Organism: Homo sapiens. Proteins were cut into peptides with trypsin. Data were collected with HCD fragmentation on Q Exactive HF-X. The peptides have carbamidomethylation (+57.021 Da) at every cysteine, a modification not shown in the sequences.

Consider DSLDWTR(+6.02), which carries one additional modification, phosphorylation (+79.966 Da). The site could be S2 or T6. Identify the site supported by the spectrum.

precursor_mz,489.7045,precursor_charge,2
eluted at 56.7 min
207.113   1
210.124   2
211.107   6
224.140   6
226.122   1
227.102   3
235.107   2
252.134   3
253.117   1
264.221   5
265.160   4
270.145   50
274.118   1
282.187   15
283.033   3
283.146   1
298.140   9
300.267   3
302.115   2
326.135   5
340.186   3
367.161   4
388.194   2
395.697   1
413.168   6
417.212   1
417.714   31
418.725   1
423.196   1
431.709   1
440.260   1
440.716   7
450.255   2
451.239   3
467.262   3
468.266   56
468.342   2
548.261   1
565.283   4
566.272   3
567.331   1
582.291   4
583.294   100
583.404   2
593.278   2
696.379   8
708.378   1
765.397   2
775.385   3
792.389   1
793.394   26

Result: site S2, DS(+79.97)LDWTR(+6.02). Fits S2, not T6: y2 at 282.187, y3 at 468.266 and y4 at 583.294.

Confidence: high
Fragment matches:
- 265.160: y2-NH3
- 274.118: internal DW-CO
- 282.187: y2
- 283.033: b2
- 283.146: y4-H2O++
- 298.140: b3-H3PO4
- 302.115: internal DW
- 413.168: b4-H3PO4
- 440.716: prec-H3PO4++
- 450.255: y3-H2O
- 451.239: y3-NH3
- 468.266: y3
- 565.283: y4-H2O
- 566.272: y4-NH3
- 583.294: y4
- 696.379: y5
- 765.397: y6-H3PO4